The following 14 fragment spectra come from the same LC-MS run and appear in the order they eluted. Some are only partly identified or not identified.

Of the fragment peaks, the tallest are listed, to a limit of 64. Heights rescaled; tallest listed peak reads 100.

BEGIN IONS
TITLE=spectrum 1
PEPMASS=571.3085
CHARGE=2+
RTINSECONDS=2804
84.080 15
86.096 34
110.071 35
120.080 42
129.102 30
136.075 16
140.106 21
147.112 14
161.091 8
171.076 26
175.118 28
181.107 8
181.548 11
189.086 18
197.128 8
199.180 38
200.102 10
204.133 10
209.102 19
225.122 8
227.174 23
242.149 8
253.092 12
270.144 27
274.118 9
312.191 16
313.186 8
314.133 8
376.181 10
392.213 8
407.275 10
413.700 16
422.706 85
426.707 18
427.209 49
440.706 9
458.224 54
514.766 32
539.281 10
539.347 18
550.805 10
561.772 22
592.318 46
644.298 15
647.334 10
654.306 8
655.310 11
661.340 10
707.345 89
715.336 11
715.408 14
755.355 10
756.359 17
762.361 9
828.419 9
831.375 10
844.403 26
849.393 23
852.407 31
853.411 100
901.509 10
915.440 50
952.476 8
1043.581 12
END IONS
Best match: ILAHN(deam)NFVGR [98%]
Theoretical neutral mass: 1140.6040 Da | Mass error: -1.4 ppm | Neutral mass: 1140.602 Da
Matched peaks:
| m/z | ion |
|---|---|
| 707.345 | y6 |
| 422.706 | y7++ |
| 458.224 | y8++ |
| 915.440 | y8 |
| 592.318 | y5 |
| 120.080 | immonium F |
| 199.180 | a2 |
| 110.071 | immonium H |
| 86.096 | immonium L/I |
| 514.766 | y9++ |
| 175.118 | y1 |
| 844.403 | y7 |
| 227.174 | b2 |
| 209.102 | internal-AH |
| 253.092 | internal-HN(deam) |
| 181.107 | internal-AH-CO |

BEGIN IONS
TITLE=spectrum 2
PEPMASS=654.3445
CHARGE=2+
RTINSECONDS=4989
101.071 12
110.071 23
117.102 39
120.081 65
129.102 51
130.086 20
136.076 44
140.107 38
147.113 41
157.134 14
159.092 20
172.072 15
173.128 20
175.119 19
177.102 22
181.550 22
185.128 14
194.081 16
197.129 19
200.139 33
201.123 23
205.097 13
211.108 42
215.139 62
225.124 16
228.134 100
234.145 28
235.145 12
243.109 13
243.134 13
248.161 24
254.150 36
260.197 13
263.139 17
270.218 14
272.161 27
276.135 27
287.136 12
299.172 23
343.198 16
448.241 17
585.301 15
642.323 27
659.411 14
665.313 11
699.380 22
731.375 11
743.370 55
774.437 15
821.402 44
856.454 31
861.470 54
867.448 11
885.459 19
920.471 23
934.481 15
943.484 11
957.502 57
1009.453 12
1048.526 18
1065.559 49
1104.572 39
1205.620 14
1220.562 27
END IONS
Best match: EIGFSDK(prop)QISK [90%]
Theoretical neutral mass: 1306.6769 Da | Mass error: -1.9 ppm | Protein match: Carbamoyl-phosphate synthase [ammonia], mitochondrial (CPS1, P31327) | Neutral mass: 1306.674 Da
Matched peaks:
| m/z | ion |
|---|---|
| 120.081 | immonium F |
| 215.139 | a2 |
| 861.470 | y7 |
| 129.102 | y1-H2O |
| 1065.559 | y9 |
| 147.113 | y1 |
| 234.145 | y2 |
| 272.161 | a3 |
| 130.086 | y1-NH3 |
| 1048.526 | y9-NH3 |
| 225.124 | b2-H2O |
| 774.437 | y6 |
| 659.411 | y5 |
| 243.134 | b2 |
| 101.071 | immonium Q |

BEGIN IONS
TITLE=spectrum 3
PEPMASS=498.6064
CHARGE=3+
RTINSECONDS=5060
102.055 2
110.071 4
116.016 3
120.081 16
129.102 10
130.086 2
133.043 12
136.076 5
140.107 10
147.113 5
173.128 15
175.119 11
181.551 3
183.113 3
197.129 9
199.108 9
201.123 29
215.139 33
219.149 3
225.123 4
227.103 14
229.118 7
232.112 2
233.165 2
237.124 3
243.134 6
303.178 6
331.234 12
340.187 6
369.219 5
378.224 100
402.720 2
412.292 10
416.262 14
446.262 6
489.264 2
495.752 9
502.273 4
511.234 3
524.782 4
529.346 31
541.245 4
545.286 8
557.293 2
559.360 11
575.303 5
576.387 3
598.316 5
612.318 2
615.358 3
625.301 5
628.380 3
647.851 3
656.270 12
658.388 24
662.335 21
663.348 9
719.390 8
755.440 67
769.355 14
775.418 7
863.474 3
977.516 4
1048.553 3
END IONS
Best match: KAVLFC(cam)LSEDK(prop)K [90%]
Theoretical neutral mass: 1492.7960 Da | Mass error: +0.9 ppm | Protein match: Cofilin-1 (CFL1, P23528) | Neutral mass: 1492.797 Da
Matched peaks:
| m/z | ion |
|---|---|
| 662.335 | y5 |
| 120.081 | immonium F |
| 133.043 | immonium C(cam) |
| 331.234 | y2 |
| 559.360 | b5 |
| 129.102 | y1-H2O |
| 412.292 | b4 |
| 719.390 | b6 |
| 775.418 | y6 |
| 446.262 | y3 |
| 575.303 | y4 |
| 147.113 | y1 |
| 524.782 | b9++ |
| 1048.553 | b9 |
| 183.113 | b2-NH3 |
| 130.086 | y1-NH3 |
| 102.055 | immonium E |
| 557.293 | y4-H2O |

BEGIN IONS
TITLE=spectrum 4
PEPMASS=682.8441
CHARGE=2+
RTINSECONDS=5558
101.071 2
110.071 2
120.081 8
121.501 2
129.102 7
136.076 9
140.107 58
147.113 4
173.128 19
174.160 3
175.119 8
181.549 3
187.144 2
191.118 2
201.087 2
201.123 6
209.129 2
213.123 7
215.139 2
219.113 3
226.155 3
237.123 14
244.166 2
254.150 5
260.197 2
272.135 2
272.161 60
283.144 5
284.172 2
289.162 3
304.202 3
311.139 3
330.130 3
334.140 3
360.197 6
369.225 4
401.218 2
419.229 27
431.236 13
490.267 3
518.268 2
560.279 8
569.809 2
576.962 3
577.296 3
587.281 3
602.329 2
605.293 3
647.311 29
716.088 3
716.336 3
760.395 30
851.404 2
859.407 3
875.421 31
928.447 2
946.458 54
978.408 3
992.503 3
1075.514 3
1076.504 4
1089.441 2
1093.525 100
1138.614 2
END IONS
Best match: SK(prop)FADLSEAANR [90%]
Theoretical neutral mass: 1363.6732 Da | Mass error: +0.3 ppm | Protein match: Vimentin (VIM, P08670) | Neutral mass: 1363.674 Da
Matched peaks:
| m/z | ion |
|---|---|
| 1093.525 | y10 |
| 272.161 | b2 |
| 946.458 | y9 |
| 875.421 | y8 |
| 760.395 | y7 |
| 647.311 | y6 |
| 419.229 | b3 |
| 173.128 | internal-LS-CO |
| 431.236 | y4 |
| 560.279 | y5 |
| 175.119 | y1 |
| 120.081 | immonium F |
| 201.123 | internal-LS |
| 360.197 | y3 |
| 254.150 | b2-H2O |
| 1076.504 | y10-NH3 |
| 1075.514 | y10-H2O |
| 490.267 | b4 |
| 289.162 | y2 |
| 587.281 | b5-H2O |
| 605.293 | b5 |
| 219.113 | internal-FA |
| 577.296 | a5 |
| 334.140 | internal-FAD |
| 201.087 | internal-EA |
| 272.135 | y2-NH3 |
| 401.218 | b3-H2O |
| 244.166 | a2 |
| 928.447 | y9-H2O |
| 191.118 | internal-FA-CO |

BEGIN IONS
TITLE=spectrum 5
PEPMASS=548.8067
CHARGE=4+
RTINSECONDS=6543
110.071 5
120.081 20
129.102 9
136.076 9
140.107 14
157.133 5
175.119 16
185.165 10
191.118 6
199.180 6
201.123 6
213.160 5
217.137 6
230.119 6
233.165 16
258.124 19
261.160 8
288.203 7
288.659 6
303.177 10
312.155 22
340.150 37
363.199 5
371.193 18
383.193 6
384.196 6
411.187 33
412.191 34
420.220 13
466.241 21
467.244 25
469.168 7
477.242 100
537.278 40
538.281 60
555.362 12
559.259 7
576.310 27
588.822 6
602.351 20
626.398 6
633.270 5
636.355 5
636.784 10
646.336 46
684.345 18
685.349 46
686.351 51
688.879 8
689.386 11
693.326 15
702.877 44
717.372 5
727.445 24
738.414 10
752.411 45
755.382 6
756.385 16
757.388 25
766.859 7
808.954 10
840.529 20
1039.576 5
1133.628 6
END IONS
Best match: DAK(prop)LDKAQIHDLVLVGGSTR [85%]
Theoretical neutral mass: 2191.1961 Da | Mass error: +0.7 ppm | Protein match: Heat shock 70 kDa protein 1A (HSPA1A, P0DMV8) | Neutral mass: 2191.198 Da
Matched peaks:
| m/z | ion |
|---|---|
| 477.242 | y5 |
| 646.336 | b11++ |
| 752.411 | b13++ |
| 702.877 | b12++ |
| 576.310 | y6 |
| 371.193 | b3 |
| 175.119 | y1 |
| 420.220 | y4 |
| 808.954 | b14++ |
| 588.822 | b10++ |
| 230.119 | y5-H2O++ |
| 288.659 | y6++ |
| 1039.576 | b9 |
| 363.199 | y3 |
| 110.071 | immonium H |

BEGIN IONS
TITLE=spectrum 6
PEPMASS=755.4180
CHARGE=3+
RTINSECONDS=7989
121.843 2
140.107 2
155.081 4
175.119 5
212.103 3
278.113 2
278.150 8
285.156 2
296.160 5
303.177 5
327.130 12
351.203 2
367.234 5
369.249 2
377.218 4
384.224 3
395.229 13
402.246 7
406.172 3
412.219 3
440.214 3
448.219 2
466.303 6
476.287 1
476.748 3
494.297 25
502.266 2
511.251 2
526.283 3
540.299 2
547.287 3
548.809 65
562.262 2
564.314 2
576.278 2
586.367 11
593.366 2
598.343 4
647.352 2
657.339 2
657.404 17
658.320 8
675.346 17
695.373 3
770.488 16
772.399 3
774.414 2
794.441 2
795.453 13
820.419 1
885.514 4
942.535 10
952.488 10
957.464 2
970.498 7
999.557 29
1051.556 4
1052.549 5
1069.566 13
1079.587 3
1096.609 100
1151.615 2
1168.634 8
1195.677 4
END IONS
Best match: VGINYQPPTVVPGGDLAK(prop)VQR [90%]
Theoretical neutral mass: 2263.2325 Da | Mass error: -0.1 ppm | Neutral mass: 2263.232 Da
Matched peaks:
| m/z | ion |
|---|---|
| 1096.609 | y10 |
| 548.809 | y10++ |
| 999.557 | y9 |
| 494.297 | internal-PPTVV |
| 675.346 | b6 |
| 657.404 | y5 |
| 770.488 | y6 |
| 1069.566 | b10 |
| 395.229 | internal-PPTV |
| 795.453 | y15++ |
| 327.130 | internal-PGGD |
| 586.367 | y4 |
| 942.535 | y8 |
| 952.488 | b9-H2O |
| 658.320 | b6-NH3 |
| 1168.634 | b11 |
| 278.150 | internal-PPT-H2O |
| 402.246 | y3 |
| 970.498 | b9 |
| 175.119 | y1 |
| 303.177 | y2 |
| 296.160 | internal-PPT |
| 1052.549 | b10-NH3 |
| 885.514 | y7 |
| 155.081 | internal-PG |
| 1195.677 | y11 |
| 1051.556 | b10-H2O |
| 598.343 | y11++ |
| 440.214 | internal-PGGDL |
| 1079.587 | y10-NH3 |
| 406.172 | internal-NYQ |
| 772.399 | b7 |
| 212.103 | internal-PGG |
| 547.287 | b5 |
| 384.224 | b4 |
| 511.251 | internal-PGGDLA |
| 285.156 | internal-GIN |
| 1151.615 | b11-NH3 |
| 647.352 | a6 |
| 657.339 | b6-H2O |
| 448.219 | internal-GINY |
| 369.249 | internal-LAK(prop) |
| 540.299 | y10-NH3++ |
| 278.113 | internal-NY |

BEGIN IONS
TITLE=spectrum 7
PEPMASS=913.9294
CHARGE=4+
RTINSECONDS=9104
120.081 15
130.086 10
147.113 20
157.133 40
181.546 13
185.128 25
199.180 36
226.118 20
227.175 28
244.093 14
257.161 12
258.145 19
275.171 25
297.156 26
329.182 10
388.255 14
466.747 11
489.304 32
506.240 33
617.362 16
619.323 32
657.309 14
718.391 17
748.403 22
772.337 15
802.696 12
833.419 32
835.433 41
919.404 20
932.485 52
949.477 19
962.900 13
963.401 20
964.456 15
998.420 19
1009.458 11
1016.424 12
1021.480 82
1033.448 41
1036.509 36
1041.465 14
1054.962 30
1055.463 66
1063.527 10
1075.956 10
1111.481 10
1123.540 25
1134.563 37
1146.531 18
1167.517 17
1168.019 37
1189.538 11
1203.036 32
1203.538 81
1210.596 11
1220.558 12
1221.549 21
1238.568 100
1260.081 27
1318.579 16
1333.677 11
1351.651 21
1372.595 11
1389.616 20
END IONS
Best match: AIVDC(cam)GFEHPSEVQHEC(cam)IPQAILGMDVLC(cam)QAK as its M+1 isotope [55%]; AIVDC(cam)GFEHPSEVQHEC(cam)IPQ(deam)AILGMDVLC(cam)QAK [25%]
Deamidation and a 13C precursor both add about 1 Da.
Neutral mass: 3651.688 Da (M+1 peak)
Matched peaks for the first candidate:
| m/z | ion |
|---|---|
| 1021.480 | y9 |
| 1203.538 | b21++ iso1 |
| 1055.463 | b18++ iso1 |
| 157.133 | a2 |
| 1134.563 | y10 |
| 1168.019 | b20++ iso1 |
| 506.240 | y4 |
| 1203.036 | b21++ |
| 833.419 | y7 |
| 619.323 | y5 |
| 1054.962 | b18++ |
| 297.156 | internal-PQA |
| 185.128 | b2 |
| 147.113 | y1 |
| 998.420 | b17++ |
| 718.391 | y6 |
| 1167.517 | b20++ |
| 120.081 | immonium F |
| 964.456 | y8 |
| 130.086 | y1-NH3 |
| 329.182 | y3-NH3 |

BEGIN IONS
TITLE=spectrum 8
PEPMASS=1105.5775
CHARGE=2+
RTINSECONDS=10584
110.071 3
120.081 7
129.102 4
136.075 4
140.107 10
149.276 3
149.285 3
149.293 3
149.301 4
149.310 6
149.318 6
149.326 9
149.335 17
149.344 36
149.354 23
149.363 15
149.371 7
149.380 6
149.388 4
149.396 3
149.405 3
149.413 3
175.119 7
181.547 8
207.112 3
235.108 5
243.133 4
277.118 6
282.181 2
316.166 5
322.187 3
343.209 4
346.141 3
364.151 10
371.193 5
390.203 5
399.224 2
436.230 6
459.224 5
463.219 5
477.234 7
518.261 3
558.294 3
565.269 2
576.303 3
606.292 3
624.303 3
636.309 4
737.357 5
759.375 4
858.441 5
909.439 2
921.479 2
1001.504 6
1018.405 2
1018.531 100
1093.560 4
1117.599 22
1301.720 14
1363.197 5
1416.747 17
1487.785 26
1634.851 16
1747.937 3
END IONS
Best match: VSFELFADK(prop)VPK(prop)TAENFR [90%]
Theoretical neutral mass: 2209.1419 Da | Mass error: -0.7 ppm | Protein match: Peptidyl-prolyl cis-trans isomerase A (PPIA, P62937) | Neutral mass: 2209.140 Da
Matched peaks:
| m/z | ion |
|---|---|
| 1018.531 | y8 |
| 1487.785 | y12 |
| 1117.599 | y9 |
| 1416.747 | y11 |
| 1634.851 | y13 |
| 1301.720 | y10 |
| 364.151 | internal-SFE |
| 477.234 | internal-SFEL |
| 120.081 | immonium F |
| 175.119 | y1 |
| 277.118 | internal-FE |
| 436.230 | y3 |
| 1001.504 | y8-NH3 |
| 371.193 | internal-ADK(prop) |
| 235.108 | internal-SF |
| 737.357 | y6 |
| 463.219 | b4 |
| 390.203 | internal-FEL |
| 316.166 | b3-H2O |
| 636.309 | y5 |
| 243.133 | internal-EL |
| 1093.560 | b9 |
| 207.112 | internal-SF-CO |
| 576.303 | b5 |
| 322.187 | y2 |
| 518.261 | internal-FADK(prop) |
| 1747.937 | y14 |
| 346.141 | internal-SFE-H2O |
| 558.294 | b5-H2O |
| 282.181 | internal-PK(prop) |
| 921.479 | y7 |
| 399.224 | internal-DK(prop)V |
| 565.269 | y4 |
| 909.439 | b8 |

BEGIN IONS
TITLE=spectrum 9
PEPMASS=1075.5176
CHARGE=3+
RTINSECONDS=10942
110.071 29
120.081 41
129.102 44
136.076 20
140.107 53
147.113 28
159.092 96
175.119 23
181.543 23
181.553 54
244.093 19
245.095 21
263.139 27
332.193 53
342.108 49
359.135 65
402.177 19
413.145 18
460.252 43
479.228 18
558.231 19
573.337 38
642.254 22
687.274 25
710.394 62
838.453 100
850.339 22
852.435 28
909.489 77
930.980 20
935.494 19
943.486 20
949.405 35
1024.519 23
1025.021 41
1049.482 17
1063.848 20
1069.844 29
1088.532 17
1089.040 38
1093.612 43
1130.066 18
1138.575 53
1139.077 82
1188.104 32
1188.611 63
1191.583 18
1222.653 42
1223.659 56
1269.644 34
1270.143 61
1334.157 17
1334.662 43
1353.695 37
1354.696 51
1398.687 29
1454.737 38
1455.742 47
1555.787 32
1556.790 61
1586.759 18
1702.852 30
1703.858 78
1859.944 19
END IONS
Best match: WGDAGAEYVVESTGVFTTMEK(cam)AGAHLQGGAK [65%]; WGDAGAEYVVESTGVFTTME(cam)KAGAHLQGGAK [5%]
Too few site-determining ions to place the modification firmly.
Neutral mass: 3223.531 Da
Matched peaks for the first candidate:
| m/z | ion |
|---|---|
| 838.453 | y9 |
| 159.092 | immonium W |
| 1139.077 | y22++ iso1 |
| 1703.858 | y16 |
| 909.489 | y10 |
| 359.135 | b3 |
| 1188.611 | y23++ iso1 |
| 710.394 | y7 |
| 1556.790 | y15 |
| 1270.143 | y24++ iso1 |
| 1223.659 | y12 |
| 332.193 | y4 |
| 1138.575 | y22++ |
| 1354.696 | y13 |
| 1455.742 | y14 |
| 129.102 | y1-H2O |
| 460.252 | y5 |
| 1334.662 | y25++ iso1 |
| 120.081 | immonium F |
| 1025.021 | y20++ iso1 |
| 573.337 | y6 |
| 1089.040 | y21++ |
| 949.405 | b9 |
| 1269.644 | y24++ |
| 1188.104 | y23++ |
| 110.071 | immonium H |
| 1069.844 | prec-NH3+++ |
| 852.435 | y16++ |
| 147.113 | y1 |
| 263.139 | internal-YV |
| 687.274 | b7 |
| 1024.519 | y20++ |
| 850.339 | b8 |
| 136.076 | immonium Y |
| 558.231 | b6 |
| 1859.944 | y18 |
| 244.093 | internal-GDA |
| 1130.066 | y22-NH3++ |
| 1334.157 | y25++ |

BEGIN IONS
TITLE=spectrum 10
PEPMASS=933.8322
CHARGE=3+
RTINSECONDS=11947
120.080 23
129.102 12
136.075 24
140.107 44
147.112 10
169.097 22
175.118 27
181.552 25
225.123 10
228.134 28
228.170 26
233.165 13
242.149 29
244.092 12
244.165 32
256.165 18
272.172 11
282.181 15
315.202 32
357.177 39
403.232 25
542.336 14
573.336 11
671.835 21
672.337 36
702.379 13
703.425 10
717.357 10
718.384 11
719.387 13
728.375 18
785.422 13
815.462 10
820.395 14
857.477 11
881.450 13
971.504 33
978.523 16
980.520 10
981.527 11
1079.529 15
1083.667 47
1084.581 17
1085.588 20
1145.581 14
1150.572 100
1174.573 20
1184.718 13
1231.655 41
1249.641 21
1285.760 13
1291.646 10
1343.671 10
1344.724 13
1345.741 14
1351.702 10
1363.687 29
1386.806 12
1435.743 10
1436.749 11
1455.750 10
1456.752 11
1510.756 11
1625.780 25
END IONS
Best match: K(prop)AFEEAEKNAPAIIFIDELDAIAPK [40%]
Neutral mass: 2798.475 Da
Matched peaks:
| m/z | ion |
|---|---|
| 1231.655 | y11 |
| 971.504 | y9 |
| 315.202 | y3 |
| 244.165 | y2 |
| 228.170 | a2 |
| 403.232 | b3 |
| 120.080 | immonium F |
| 671.835 | b12++ |
| 1174.573 | b10 |
| 1085.588 | y10 iso1 |
| 728.375 | b13++ |
| 256.165 | b2 |
| 1084.581 | y10 |
| 282.181 | internal-PAI |
| 542.336 | internal-PAIIF |
| 129.102 | y1-H2O |
| 1456.752 | b13 iso1 |
| 147.112 | y1 |
| 1455.750 | b13 |

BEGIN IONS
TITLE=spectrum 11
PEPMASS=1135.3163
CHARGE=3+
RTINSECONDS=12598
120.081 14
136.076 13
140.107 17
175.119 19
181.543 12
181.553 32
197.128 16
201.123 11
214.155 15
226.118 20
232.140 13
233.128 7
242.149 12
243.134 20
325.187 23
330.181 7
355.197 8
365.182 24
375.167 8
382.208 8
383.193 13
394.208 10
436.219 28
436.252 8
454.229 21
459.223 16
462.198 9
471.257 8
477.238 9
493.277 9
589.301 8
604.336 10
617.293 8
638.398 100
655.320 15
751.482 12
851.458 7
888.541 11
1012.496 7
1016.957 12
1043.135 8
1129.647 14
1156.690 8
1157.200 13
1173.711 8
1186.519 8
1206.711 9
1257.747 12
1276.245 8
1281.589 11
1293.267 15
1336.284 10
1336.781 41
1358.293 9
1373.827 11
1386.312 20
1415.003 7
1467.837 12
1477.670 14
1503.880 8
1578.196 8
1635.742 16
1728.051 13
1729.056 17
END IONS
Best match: QLGTAYVSATTGAVATALGLK(prop)SLTK(prop)HLPPLVGR [40%]
Neutral mass: 3402.927 Da
Matched peaks:
| m/z | ion |
|---|---|
| 638.398 | y6 |
| 454.229 | b5-NH3 |
| 175.119 | y1 |
| 1729.056 | y15 iso1 |
| 214.155 | a2 |
| 1129.647 | prec-NH3+++ |
| 232.140 | y2 |
| 136.076 | immonium Y |
| 383.193 | b4-NH3 |
| 1728.051 | y15 |
| 242.149 | b2 |
| 751.482 | y7 |
| 1373.827 | y12 |
| 888.541 | y8 |
| 1336.284 | y26++ |
| 1206.711 | y23++ |
| 617.293 | b6-NH3 |
| 471.257 | b5 |
| 382.208 | b4-H2O |
| 1156.690 | y10-NH3 |
| 1173.711 | y10 |

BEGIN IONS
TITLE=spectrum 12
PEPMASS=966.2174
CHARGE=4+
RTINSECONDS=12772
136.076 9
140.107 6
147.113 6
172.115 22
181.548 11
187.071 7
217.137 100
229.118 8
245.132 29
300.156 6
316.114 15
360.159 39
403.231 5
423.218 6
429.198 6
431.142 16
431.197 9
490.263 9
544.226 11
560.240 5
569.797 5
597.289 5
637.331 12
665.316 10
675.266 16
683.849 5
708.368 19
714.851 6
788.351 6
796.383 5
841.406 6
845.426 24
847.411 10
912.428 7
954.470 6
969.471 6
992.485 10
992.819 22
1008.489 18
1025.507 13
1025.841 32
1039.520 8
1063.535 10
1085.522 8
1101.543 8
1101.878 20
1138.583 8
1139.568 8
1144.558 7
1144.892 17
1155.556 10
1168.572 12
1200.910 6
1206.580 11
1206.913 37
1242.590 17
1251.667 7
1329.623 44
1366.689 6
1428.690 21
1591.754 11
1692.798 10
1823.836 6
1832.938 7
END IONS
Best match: MLDAEDIVNTARPDEK(prop)AIMTYVSSFYHAFSGAQK [90%]
Theoretical neutral mass: 3860.8390 Da | Mass error: +0.4 ppm | Protein match: Alpha-actinin-4 (ACTN4, O43707) | Neutral mass: 3860.840 Da
Matched peaks:
| m/z | ion |
|---|---|
| 217.137 | a2 |
| 360.159 | b3 |
| 1206.913 | y32+++ iso1 |
| 1025.841 | y27+++ iso1 |
| 245.132 | b2 |
| 845.426 | y8 |
| 992.819 | y26+++ iso1 |
| 1428.690 | y13 |
| 1101.878 | y29+++ iso1 |
| 708.368 | y7 |
| 1008.489 | y9 |
| 1144.892 | y30+++ iso1 |
| 1242.590 | y11 |
| 431.142 | internal-DAED |
| 675.266 | b6 |
| 316.114 | internal-DAE |
| 1025.507 | y27+++ |
| 637.331 | y6 |
| 1206.580 | y32+++ |
| 1591.754 | y14 |
| 1155.556 | y10 |
| 992.485 | y26+++ |
| 1692.798 | y15 |
| 136.076 | immonium Y |
| 431.197 | b4 |
| 490.263 | y5 |
| 229.118 | internal-LD |
| 1085.522 | b19++ |
| 1101.543 | y29+++ |
| 187.071 | internal-DA |
| 912.428 | y16++ |
| 1144.558 | y30+++ |
| 954.470 | y25+++ |
| 714.851 | y13++ |
| 147.113 | y1 |
| 429.198 | internal-DEK(prop) |
| 300.156 | internal-LDA |
| 788.351 | b7 |
| 423.218 | y8++ |
| 1823.836 | y16 |
| 560.240 | b5 |
| 597.289 | internal-PDEK(prop)A |
| 796.383 | y14++ |
| 403.231 | y4 |

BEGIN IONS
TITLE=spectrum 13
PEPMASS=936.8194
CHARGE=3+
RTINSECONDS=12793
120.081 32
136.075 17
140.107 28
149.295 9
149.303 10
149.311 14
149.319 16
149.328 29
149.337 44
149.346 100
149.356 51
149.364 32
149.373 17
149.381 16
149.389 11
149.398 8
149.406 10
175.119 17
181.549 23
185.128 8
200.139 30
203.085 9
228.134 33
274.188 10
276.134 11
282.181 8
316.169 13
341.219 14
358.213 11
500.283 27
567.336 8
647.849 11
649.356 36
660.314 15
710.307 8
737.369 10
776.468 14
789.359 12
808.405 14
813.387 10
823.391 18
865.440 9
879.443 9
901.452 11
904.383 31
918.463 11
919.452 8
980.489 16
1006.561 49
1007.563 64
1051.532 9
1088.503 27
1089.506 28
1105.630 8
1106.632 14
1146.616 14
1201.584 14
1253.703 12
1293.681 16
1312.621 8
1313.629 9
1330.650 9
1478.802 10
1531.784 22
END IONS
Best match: DNTIEHLLPLFLAQLK(prop)DEC(cam)PEVR as its M+2 isotope [85%]; DNTIEHLLPLFLAQ(deam)LK(prop)DEC(cam)PEVR as its M+1 isotope [5%]
Deamidation and a 13C precursor both add about 1 Da.
Theoretical neutral mass: 2805.4371 Da | Protein match: Serine/threonine-protein phosphatase 2A 65 kDa regulatory subunit A alpha isoform (PPP2R1A, P30153) | Neutral mass: 2807.436 Da (M+2 peak)
Matched peaks for the first candidate:
| m/z | ion |
|---|---|
| 120.081 | immonium F |
| 904.383 | y7 |
| 1089.506 | y8 iso1 |
| 1088.503 | y8 |
| 500.283 | y4 |
| 823.391 | b7 |
| 175.119 | y1 |
| 1293.681 | b11 |
| 660.314 | y5 |
| 1201.584 | y9 |
| 1146.616 | b10 |
| 789.359 | y6 |
| 918.463 | b8-H2O |
| 358.213 | internal-PLF |
| 274.188 | y2 |
| 1313.629 | y10-NH3 iso1 |
| 919.452 | b8-NH3 |
| 1312.621 | y10-NH3 |
| 710.307 | b6 |

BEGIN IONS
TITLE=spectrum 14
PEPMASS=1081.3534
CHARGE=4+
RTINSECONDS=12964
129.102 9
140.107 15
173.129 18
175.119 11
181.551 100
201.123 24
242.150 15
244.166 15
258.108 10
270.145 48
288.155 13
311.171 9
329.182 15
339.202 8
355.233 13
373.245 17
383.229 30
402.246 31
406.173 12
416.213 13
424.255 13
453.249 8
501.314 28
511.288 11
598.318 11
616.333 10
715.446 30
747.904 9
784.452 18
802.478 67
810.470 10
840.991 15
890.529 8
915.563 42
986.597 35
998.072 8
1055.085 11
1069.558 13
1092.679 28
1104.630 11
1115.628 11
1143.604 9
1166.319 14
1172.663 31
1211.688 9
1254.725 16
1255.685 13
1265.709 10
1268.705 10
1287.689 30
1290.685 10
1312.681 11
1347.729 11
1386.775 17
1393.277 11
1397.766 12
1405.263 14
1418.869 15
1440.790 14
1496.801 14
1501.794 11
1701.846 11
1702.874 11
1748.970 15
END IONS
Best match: ISSIQSIVPALEIAN(deam)AHRK(prop)PLVIIAEDVDGEALSTLVLNR [40%]
Neutral mass: 4321.384 Da
Matched peaks:
| m/z | ion |
|---|---|
| 802.478 | y7 |
| 270.145 | b3-H2O |
| 915.563 | y8 |
| 986.597 | y9 |
| 1172.663 | y11 |
| 402.246 | y3 |
| 383.229 | b4-H2O |
| 1287.689 | y12 |
| 715.446 | y6 |
| 501.314 | y4 |
| 201.123 | b2 |
| 173.129 | a2 |
| 1254.725 | b23++ |
| 329.182 | internal-SIQ |
| 242.150 | internal-IQ |
| 288.155 | b3 |
| 416.213 | internal-SSIQ |
| 175.119 | y1 |
| 598.318 | b6-H2O |
| 1501.794 | y14 |
| 1393.277 | y25++ |
| 511.288 | b5-H2O |
| 616.333 | b6 |
| 810.470 | b8-H2O |
| 258.108 | internal-AN(deam)A |
| 311.171 | internal-SIQ-H2O |

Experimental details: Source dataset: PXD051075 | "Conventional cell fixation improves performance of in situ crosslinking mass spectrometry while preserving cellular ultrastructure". Species listed for the study: Escherichia coli and Homo sapiens. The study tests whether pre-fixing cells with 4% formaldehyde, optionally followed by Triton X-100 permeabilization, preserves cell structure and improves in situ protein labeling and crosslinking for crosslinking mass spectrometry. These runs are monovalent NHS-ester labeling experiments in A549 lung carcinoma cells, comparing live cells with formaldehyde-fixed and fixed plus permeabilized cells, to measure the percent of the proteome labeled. Sample details: strain: A549; material: cells; treatment: no fixation; dose: 1 mM labeling reagent; time: 30 min labeling; medium: Ham's F-12K with 10% FBS. The sample was digested using trypsin. The peptide ions were fragmented by HCD; the mass spectrometer was Orbitrap Eclipse.